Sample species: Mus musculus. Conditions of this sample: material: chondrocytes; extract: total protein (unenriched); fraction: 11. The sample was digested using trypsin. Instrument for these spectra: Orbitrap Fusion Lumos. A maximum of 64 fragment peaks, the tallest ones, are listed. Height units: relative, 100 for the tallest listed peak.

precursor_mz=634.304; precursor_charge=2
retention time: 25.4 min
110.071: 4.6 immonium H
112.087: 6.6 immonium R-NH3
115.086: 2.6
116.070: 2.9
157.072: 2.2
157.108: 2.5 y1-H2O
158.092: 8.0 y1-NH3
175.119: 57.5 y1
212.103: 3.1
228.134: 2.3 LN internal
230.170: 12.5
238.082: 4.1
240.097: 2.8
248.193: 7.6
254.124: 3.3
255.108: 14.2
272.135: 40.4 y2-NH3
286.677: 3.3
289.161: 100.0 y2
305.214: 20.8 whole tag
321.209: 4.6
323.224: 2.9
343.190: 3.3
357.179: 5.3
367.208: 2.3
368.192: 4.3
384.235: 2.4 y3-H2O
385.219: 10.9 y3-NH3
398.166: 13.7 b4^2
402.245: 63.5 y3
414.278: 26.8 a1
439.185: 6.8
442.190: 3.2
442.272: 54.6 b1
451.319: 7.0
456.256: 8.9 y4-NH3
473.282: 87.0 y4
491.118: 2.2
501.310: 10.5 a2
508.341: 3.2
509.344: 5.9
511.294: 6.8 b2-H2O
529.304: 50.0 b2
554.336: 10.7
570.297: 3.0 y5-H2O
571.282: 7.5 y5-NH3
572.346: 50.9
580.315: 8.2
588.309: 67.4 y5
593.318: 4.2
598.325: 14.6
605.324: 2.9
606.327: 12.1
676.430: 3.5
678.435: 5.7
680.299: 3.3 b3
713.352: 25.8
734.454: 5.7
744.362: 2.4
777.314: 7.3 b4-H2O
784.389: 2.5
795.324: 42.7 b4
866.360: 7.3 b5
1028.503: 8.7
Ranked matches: {"(+304.21)-HSC(+47.98)DALNR": "90%"}
Modifications: a TMTpro tag on the N-terminus and trioxidation on C3; Monoisotopic mass: 1266.5947 Da; Taxon: Mus musculus; Observed mass: 1266.593 Da